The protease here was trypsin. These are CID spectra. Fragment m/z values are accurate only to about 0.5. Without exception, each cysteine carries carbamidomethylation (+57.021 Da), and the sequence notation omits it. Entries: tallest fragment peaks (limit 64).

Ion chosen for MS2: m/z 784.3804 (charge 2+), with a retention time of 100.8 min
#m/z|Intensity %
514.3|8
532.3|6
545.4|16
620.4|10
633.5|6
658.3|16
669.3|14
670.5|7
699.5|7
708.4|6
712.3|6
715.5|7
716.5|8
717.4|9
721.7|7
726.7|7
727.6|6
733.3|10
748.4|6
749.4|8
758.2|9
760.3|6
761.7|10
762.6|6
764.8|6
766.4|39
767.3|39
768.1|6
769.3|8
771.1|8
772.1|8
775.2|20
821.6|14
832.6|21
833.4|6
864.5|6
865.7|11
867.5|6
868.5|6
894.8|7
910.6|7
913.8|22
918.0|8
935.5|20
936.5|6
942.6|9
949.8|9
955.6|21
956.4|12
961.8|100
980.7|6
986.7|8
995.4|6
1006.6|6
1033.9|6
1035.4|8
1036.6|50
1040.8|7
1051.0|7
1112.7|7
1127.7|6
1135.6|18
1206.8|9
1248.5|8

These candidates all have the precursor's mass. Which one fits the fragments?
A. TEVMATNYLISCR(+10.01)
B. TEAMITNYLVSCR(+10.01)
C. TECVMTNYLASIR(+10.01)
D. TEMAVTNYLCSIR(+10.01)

Answer D: TEMAVTNYLCSIR(+10.01). Matched b and y ions by option: 9 for A, 4 for B, 2 for C and 11 for D.

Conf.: high, 99%
Ions assigned: 514.3 = b5-18 | 532.3 = b5 | 545.4 = y4 | 633.5 = b6 | 658.3 = y5 | 669.3 = y11(2+) | 821.6 = y6 | 910.6 = b8 | 935.5 = y7 | 936.5 = y7 iso1 | 1006.6 = b9-17 | 1036.6 = y8 | 1135.6 = y9 | 1206.8 = y10